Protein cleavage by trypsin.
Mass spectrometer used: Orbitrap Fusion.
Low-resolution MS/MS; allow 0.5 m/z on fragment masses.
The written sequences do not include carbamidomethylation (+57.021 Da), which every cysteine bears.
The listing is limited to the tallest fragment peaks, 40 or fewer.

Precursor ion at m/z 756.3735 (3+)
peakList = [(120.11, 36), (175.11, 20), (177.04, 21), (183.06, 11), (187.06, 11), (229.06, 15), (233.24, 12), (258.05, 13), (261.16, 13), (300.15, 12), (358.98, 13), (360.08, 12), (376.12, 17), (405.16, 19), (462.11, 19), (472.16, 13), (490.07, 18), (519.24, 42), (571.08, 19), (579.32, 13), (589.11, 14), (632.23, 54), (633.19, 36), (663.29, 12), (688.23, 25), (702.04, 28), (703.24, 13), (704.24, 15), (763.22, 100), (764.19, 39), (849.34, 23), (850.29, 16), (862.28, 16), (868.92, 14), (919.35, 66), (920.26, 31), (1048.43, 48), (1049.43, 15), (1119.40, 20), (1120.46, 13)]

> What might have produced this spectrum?
MSDGVVLFIDAAEGVMLNTER, probability 99%

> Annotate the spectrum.
175.11,y1
405.16,y3
519.24,y4
632.23,y5
763.22,y6
862.28,y7
919.35,y8
1048.43,y9
1119.40,y10
490.07,b5
589.11,b6
849.34,b8
472.16,b5-H2O
571.08,b6-H2O
462.11,a5
120.11,imm. F
764.19,y6 iso1
850.29,b8 iso1
920.26,y8 iso1
1049.43,y9 iso1
1120.46,y10 iso1

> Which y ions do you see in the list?
y1, y3, y4, y5, y6, y7, y8, y9 and y10.

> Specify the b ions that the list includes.
b5, b6 and b8.

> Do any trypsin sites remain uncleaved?
No missed sites.

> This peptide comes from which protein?
116 kDa U5 small nuclear ribonucleoprotein component (Dmel\CG4849, Q9VAX8, Drosophila melanogaster), residues 223 to 243 (other genes whose proteins hold it: 1).